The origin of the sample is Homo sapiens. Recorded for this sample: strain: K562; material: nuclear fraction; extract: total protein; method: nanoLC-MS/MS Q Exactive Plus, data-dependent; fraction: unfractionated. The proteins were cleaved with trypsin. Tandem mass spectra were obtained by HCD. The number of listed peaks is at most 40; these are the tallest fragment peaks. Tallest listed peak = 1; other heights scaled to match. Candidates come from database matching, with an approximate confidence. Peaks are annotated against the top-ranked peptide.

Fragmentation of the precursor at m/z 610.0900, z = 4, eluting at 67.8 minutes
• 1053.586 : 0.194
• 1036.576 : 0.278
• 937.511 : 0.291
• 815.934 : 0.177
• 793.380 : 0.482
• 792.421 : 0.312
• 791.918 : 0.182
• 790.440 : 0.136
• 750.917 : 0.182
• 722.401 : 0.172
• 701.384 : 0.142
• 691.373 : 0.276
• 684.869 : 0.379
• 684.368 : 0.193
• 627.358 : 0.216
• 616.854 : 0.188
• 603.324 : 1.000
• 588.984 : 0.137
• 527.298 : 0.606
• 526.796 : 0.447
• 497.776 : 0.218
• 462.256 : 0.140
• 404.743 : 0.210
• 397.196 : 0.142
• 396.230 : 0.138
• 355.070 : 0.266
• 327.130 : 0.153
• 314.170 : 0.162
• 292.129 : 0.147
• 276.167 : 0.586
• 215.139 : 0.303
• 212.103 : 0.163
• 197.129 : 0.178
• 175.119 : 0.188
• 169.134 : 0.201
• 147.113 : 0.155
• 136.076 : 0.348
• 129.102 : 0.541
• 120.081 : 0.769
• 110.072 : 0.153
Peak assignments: 175.119 is y1 | 276.167 is y2 | 691.373 is y6 | 790.440 is y7 | 937.511 is y8 | 1036.576 is y9 | 616.854 is y11²⁺ | 722.401 is y13²⁺ | 404.743 is b7²⁺ | 462.256 is b8²⁺ | 497.776 is b9²⁺ | 603.324 is b11²⁺ | 701.384 is b13²⁺ | 750.917 is b14²⁺ | 815.934 is b15-NH3²⁺ | 169.134 is int PV-CO | 197.129 is int PV | 212.103 is int NP | 120.081 is F immonium
Proposed peptide: RQKLNPADAPNPVVFVATKDTR [0.90]
Chemical formula: C107H177N33O32; Calculated mass: 2436.3237 Da; Precursor error: +2.9 ppm; Source protein: Metastasis-associated protein MTA2 (MTA2, O94776); Organism: Homo sapiens; Order not fixed by the main ion series: R1-A7, P10-N11, P12-V13, A17-D20